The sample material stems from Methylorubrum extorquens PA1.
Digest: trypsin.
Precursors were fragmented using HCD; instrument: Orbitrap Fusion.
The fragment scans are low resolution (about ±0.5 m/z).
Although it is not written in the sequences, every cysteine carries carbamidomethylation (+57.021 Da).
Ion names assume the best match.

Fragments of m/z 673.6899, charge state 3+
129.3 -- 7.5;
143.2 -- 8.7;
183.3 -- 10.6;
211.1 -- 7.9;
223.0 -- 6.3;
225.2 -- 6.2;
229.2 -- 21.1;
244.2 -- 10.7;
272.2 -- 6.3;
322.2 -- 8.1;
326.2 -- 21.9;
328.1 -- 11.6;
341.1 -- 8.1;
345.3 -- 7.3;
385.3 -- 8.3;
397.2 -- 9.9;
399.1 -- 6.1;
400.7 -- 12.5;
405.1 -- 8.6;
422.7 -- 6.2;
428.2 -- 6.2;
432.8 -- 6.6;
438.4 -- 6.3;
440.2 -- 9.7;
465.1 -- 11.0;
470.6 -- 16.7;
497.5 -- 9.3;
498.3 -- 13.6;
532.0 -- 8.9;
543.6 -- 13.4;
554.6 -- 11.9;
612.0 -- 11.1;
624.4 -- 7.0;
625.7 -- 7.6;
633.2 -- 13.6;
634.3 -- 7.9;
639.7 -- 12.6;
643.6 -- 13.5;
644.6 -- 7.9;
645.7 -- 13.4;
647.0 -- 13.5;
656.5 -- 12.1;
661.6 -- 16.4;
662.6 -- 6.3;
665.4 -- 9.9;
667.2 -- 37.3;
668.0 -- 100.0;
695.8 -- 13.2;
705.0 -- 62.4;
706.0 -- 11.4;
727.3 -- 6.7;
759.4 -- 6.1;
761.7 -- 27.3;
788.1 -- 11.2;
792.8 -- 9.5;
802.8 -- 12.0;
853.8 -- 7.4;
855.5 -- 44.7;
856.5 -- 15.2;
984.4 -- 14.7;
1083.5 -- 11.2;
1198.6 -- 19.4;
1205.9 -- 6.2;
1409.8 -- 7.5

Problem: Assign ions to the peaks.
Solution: a2 143.2, y2 272.2, y5^2 322.2, y7^2 428.2, y12^3 470.6, b5 498.3, y11^2 656.5, precursor-H2O^3 668.0, y12^2 705.0, y13^2 761.7, y7 855.5, y7 M+1 856.5, y8 984.4, y9 1083.5, y10 1198.6

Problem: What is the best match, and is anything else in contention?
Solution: LGVEVIPLDVEPDHSFPR (prob. 0.99)

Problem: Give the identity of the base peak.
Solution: m/z 668.0 is due to precursor-H2O^3, that is, the whole peptide after loss of water.

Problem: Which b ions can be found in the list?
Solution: b5.

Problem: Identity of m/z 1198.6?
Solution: The ion y10 gives the peak at m/z 1198.6; it corresponds to the last 10 residues (DVEPDHSFPR), charge 1+.

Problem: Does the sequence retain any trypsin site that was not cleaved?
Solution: No site was missed.